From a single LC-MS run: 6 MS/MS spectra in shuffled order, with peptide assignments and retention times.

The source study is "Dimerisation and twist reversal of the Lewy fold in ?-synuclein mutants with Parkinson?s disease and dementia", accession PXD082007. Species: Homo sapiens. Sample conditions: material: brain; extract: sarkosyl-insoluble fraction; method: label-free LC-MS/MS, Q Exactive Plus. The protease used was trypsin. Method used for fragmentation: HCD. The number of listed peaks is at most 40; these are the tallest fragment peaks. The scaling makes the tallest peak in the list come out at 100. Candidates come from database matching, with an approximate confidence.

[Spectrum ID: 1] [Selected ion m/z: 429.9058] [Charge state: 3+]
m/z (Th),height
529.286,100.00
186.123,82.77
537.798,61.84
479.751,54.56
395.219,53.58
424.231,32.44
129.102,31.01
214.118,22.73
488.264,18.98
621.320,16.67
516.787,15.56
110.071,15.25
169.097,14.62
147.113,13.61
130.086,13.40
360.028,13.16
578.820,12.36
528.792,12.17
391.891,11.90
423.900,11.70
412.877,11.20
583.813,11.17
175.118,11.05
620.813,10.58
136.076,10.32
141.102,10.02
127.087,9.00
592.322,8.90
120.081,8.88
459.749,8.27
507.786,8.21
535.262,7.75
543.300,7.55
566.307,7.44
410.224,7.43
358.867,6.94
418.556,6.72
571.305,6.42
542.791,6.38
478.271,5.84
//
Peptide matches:
1. NVVGARRSSWR (99%)
Labelled peaks: 175.118 y1; 535.262 y4; 424.231 y6^2; 459.749 y7^2; 488.264 y8^2; 537.798 y9^2; 358.867 y9^3; 391.891 y10^3; 214.118 b2; 479.751 y8-NH3^2; 528.792 y9-H2O^2; 529.286 y9-NH3^2; 578.820 y10-NH3^2; 186.123 a2; 423.900 precursor-H2O^3
Elution time: 23.3 minutes

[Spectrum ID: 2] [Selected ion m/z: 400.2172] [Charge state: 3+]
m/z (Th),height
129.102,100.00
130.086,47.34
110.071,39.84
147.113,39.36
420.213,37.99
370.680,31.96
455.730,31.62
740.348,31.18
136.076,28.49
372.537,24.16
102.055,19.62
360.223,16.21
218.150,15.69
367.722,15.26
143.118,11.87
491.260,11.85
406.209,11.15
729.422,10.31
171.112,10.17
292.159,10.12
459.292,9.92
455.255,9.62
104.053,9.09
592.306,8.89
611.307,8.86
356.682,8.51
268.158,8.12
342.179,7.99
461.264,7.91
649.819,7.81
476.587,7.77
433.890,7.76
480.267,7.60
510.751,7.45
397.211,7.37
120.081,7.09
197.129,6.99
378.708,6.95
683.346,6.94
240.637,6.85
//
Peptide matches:
1. HRVSMEVAAAK (99%)
Labelled peaks: 147.113 y1; 218.150 y2; 360.223 y4; 459.292 y5; 480.267 b4; 240.637 b4^2; 611.307 b5; 740.348 b6; 370.680 b6^2; 420.213 b7^2; 455.730 b8^2; 129.102 y1-H2O; 130.086 y1-NH3; 143.118 int VA-CO; 171.112 int VA; 102.055 Imm-E; 104.053 Imm-M; 110.071 Imm-H
Elution time: 20.3 minutes

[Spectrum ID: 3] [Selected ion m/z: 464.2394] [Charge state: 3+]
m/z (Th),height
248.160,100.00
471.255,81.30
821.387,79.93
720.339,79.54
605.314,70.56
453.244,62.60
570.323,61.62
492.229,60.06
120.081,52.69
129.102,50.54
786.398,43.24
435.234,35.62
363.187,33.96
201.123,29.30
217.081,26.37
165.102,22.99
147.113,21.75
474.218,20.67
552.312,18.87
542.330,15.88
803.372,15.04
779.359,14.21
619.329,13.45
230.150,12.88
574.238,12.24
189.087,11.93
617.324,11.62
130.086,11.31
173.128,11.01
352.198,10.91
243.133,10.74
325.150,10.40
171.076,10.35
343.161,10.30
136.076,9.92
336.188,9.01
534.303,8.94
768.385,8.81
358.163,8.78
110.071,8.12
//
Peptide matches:
1. KGPSTVTDLEDTK (99%)
Labelled peaks: 147.113 y1; 248.160 y2; 363.187 y3; 492.229 y4; 605.314 y5; 720.339 y6; 821.387 y7; 471.255 b5; 570.323 b6; 336.188 b7^2; 786.398 b8; 129.102 y1-H2O; 130.086 y1-NH3; 230.150 y2-H2O; 474.218 y4-H2O; 803.372 y7-H2O; 352.198 b4-H2O; 453.244 b5-H2O; 552.312 b6-H2O; 768.385 b8-H2O; 542.330 a6; 171.076 int ST-H2O; 173.128 int TV-CO; 189.087 int ST; 201.123 int TV; 217.081 int TD; 243.133 int LE; 343.161 int GPST; 358.163 int DLE
Elution time: 41.7 minutes

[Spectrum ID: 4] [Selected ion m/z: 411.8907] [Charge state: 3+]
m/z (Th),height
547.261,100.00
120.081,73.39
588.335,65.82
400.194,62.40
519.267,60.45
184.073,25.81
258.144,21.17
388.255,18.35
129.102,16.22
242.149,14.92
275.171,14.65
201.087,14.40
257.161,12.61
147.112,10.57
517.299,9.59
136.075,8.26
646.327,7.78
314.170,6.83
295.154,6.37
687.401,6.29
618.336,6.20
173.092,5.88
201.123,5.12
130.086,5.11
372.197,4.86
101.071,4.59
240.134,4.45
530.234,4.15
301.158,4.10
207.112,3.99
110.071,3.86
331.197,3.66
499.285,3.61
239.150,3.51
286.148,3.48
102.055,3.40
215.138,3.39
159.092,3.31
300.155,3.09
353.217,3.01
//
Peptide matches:
1. RENFVAEIQK (99%)
Labelled peaks: 147.112 y1; 275.171 y2; 388.255 y3; 517.299 y4; 588.335 y5; 687.401 y6; 286.148 b2; 400.194 b3; 547.261 b4; 646.327 b5; 129.102 y1-H2O; 130.086 y1-NH3; 257.161 y2-H2O; 258.144 y2-NH3; 499.285 y4-H2O; 530.234 b4-NH3; 372.197 a3; 519.267 a4; 618.336 a5; 173.092 int AE-CO; 201.087 int AE; 242.149 int IQ; 300.155 int VAE; 314.170 int AEI; 101.071 Imm-Q; 102.055 Imm-E; 120.081 Imm-F
Elution time: 60.2 minutes

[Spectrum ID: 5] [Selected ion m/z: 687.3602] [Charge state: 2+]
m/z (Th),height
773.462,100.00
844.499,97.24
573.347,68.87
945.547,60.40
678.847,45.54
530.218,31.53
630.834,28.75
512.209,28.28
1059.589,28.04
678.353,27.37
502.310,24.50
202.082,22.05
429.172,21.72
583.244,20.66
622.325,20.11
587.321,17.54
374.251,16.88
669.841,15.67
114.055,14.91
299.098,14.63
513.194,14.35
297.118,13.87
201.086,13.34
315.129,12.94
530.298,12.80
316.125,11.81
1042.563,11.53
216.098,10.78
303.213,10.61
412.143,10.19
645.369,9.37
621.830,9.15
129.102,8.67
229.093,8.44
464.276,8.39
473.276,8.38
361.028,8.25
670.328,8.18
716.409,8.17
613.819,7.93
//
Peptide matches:
1. [+42.0106]-ASNNTASIAQARK (99%)
Labelled peaks: 303.213 y2; 374.251 y3; 502.310 y4; 573.347 y5; 773.462 y7; 844.499 y8; 945.547 y9; 473.276 y9^2; 1059.589 y10; 530.298 y10^2; 587.321 y11^2; 630.834 y12^2; 114.055 b1; 201.086 b2; 315.129 b3; 429.172 b4; 530.218 b5; 129.102 y1-H2O; 464.276 y9-H2O^2; 1042.563 y10-NH3; 621.830 y12-H2O^2; 622.325 y12-NH3^2; 297.118 b3-H2O; 412.143 b4-NH3; 512.209 b5-H2O; 513.194 b5-NH3; 583.244 b6-H2O; 678.353 precursor-H2O^2; 678.847 precursor-NH3^2; 202.082 int SN; 216.098 int NT; 229.093 int NN; 316.125 int SNN
Elution time: 28.1 minutes

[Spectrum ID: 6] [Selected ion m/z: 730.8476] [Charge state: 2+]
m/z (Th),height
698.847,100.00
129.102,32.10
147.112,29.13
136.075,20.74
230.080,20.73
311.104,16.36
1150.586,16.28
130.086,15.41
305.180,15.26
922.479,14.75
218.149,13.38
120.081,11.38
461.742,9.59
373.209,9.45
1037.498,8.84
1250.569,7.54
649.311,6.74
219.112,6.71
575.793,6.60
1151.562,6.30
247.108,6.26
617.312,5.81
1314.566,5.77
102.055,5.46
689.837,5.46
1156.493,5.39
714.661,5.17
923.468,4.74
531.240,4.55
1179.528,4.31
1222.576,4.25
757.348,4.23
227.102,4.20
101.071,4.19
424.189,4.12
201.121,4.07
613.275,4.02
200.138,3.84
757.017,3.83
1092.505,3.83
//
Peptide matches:
1. YM[+15.9949]LDC[+57.0215]RTSLSAK (99%)
Labelled peaks: 147.112 y1; 218.149 y2; 305.180 y3; 922.479 y8; 461.742 y8^2; 1037.498 y9; 1150.586 y10; 575.793 y10^2; 649.311 y11^2; 311.104 b2; 424.189 b3; 1156.493 b9; 1314.566 b11; 129.102 y1-H2O; 130.086 y1-NH3; 200.138 y2-H2O; 201.121 y2-NH3; 373.209 y7-NH3^2; 617.312 y11-CH4SO^2; 247.108 b2-CH4SO; 1092.505 b9-CH4SO; 613.275 b10-H2O^2; 698.847 precursor-CH4SO^2; 136.075 Imm-Y
Elution time: 57.1 minutes